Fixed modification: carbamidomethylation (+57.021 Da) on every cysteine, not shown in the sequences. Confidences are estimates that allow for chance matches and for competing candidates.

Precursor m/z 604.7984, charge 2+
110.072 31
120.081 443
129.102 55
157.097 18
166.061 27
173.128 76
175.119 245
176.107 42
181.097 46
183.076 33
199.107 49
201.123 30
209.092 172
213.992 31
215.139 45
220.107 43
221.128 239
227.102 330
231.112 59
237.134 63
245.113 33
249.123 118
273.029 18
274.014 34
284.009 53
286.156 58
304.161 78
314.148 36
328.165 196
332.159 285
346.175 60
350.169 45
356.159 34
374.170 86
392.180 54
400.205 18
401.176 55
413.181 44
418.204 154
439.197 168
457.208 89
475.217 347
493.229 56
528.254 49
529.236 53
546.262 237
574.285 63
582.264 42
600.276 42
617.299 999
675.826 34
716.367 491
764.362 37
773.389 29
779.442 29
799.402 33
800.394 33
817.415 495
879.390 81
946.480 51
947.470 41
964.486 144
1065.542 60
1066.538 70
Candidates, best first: {"[Acetyl]-TTFTVAQNER": 0.99}
Modified residues: acetylation on the N-terminus; Chemical formula: C51H81N15O19; Theoretical neutral mass: 1207.5833 Da; Matched intensity: 75%
Assignments:
120.08,imm. F
173.13,internal TV-CO
175.12,y1
201.12,internal TV
221.13,internal TF-CO
227.10,b2-H2O
231.11,internal TF-H2O
245.11,b2
249.12,internal TF
304.16,y2
314.15,internal AQN
332.16,internal TFT-H2O
350.17,internal TFT
374.17,b3-H2O
392.18,b3
400.21,y7-H2O++
401.18,y3-NH3
418.20,y3
475.22,b4-H2O
493.23,b4
528.25,y4-H2O
529.24,y4-NH3
546.26,y4
574.29,b5-H2O
600.28,y5-NH3
617.30,y5
716.37,y6
773.39,b7-H2O
799.40,y7-H2O
800.39,y7-NH3
817.42,y7
946.48,y8-H2O
964.49,y8

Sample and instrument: Source organism: Homo sapiens. Cleaved with trypsin. Precursor fragmentation: HCD.